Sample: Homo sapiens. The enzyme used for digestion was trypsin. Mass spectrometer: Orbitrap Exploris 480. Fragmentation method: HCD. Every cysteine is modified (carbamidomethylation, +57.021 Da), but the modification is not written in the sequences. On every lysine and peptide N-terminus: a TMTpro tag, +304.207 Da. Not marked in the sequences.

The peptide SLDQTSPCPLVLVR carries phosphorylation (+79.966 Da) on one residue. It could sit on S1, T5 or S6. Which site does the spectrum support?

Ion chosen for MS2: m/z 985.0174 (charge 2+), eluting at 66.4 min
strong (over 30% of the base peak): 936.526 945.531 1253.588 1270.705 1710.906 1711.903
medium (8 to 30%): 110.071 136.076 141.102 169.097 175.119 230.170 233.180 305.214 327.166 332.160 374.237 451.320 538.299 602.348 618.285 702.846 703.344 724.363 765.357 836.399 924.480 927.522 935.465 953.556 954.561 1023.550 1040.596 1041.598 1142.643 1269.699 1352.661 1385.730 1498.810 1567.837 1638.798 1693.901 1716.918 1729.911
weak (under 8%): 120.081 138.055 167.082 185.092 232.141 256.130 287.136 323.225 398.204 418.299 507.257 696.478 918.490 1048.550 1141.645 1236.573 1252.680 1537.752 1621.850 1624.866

So it is S1: S[+79.9663]LDQTSPCPLVLVR. The ions y10 at 1141.645 and y11 at 1269.699 fit S1 and not T5. Checked against y9 at 1040.596, y10 at 1141.645 and y11 at 1269.699: S1 fits, no fit for S6.

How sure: 90%
Fragment annotation: y1 175.119, whole tag 305.214, b3-H3PO4 602.348, y6 696.478, b6-H3PO4 918.490, y8-NH3 936.526, y8 953.556, y9 1040.596, y9 M+1 1041.598, y10 1141.645, y11-NH3 1252.680, y11 1269.699